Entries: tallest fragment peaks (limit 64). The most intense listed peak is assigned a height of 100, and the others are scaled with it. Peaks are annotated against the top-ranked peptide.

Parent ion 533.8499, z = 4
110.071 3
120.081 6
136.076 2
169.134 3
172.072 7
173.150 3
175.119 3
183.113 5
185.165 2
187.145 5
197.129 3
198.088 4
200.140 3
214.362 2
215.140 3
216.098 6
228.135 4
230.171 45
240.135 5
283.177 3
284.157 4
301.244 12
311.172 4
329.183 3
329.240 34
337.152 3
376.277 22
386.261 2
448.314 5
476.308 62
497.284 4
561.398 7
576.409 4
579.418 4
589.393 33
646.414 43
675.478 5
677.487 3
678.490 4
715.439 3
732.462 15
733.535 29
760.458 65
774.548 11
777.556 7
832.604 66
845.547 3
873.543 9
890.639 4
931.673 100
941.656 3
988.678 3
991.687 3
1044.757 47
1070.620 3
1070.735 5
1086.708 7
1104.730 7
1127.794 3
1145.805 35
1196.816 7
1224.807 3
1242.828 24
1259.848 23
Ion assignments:
376.277,y1
733.535,y2
832.604,y3
931.673,y4
1044.757,y5
1145.805,y6
1259.848,y7
329.240,b1
476.308,b2
589.393,b3
646.414,b4
760.458,b5
873.543,b6
1127.794,y6-H2O
1242.828,y7-NH3
1070.620,b8-H2O
301.244,a1
448.314,a2
561.398,a3
732.462,a5
845.547,a6
172.072,internal-GN
187.145,internal-TL-CO
197.129,internal-TL-H2O
198.088,internal-NT-H2O
200.140,internal-NL-CO
215.140,internal-TL
216.098,internal-NT
228.135,internal-NL
311.172,internal-LNT-H2O
329.183,internal-LNT
120.081,Imm-F
230.171,whole tag
Best candidate: [TMT6plex]-VFIGNLNTLVVK[TMT6plex]K[TMT6plex]
P(correct): 0.99
Mods: a TMT 6/10/11-plex tag on the N-terminus, a TMT 6/10/11-plex tag on K12 and a TMT 6/10/11-plex tag on K13; Formula: C92[13C]12H177N20[15N]3O23; Share of listed intensity explained: 85%; Bond coverage: 12 of 12; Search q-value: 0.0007; Neutral mass: 2131.370 Da; Order not fixed by the main ion series: none

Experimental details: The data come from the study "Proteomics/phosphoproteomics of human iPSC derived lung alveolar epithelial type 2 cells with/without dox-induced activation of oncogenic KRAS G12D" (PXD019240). The biological material was derived from Homo sapiens. Sample details: strain: iPSC line with NKX2-1 GFP and SFTPC tdTomato reporters; material: iPSC-derived alveolar epithelial type 2 cells; genotype: doxycycline-inducible KRAS G12D in AAVS1; extract: whole proteome; tmt mix: doxycycline vs vehicle. The proteins underwent trypsin digestion. Which instrument? Q Exactive HF-X. Fragment peaks have been charge-reduced to 1+ wherever their charge could be determined.